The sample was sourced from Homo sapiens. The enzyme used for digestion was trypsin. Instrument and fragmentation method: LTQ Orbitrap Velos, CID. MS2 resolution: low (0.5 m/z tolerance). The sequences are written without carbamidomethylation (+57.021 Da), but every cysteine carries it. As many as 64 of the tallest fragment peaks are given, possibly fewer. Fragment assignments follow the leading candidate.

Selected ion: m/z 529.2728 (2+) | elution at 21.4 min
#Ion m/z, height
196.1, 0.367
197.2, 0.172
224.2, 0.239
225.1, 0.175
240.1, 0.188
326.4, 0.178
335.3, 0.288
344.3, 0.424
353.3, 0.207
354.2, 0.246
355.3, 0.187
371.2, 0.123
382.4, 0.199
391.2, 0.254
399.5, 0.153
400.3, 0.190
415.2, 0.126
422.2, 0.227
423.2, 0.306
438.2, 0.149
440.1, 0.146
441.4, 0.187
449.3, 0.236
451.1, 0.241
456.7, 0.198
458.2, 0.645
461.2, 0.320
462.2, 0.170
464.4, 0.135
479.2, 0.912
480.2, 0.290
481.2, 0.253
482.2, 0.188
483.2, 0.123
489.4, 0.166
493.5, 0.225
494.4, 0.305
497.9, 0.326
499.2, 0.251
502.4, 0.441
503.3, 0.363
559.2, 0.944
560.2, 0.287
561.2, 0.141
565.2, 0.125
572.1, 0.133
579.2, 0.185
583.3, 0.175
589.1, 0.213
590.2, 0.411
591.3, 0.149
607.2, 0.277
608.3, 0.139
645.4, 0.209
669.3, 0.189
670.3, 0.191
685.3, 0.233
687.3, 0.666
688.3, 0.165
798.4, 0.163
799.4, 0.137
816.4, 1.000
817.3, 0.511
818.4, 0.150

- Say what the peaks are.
  - y3 +NYR(+6), 458.2
- y4 +T, 559.2
- y5 +Q, 687.3
- y6 +E, 816.4
- b3 +QLE, 371.2
- b4 +Q, 499.2
- y5-H2O, 669.3
- y5-NH3, 670.3
- b2-H2O, 224.2
- b3-NH3, 354.2
- b5-NH3, 583.3
- y2 or y5++, 344.3
- y4 isotope, 560.2
- y5 isotope, 688.3
- y6 isotope, 817.3

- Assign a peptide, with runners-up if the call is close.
  1) QLEQTNYR(+6) (prob. 99%)

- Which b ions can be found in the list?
  b3 and b4.

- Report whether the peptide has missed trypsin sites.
  It has none.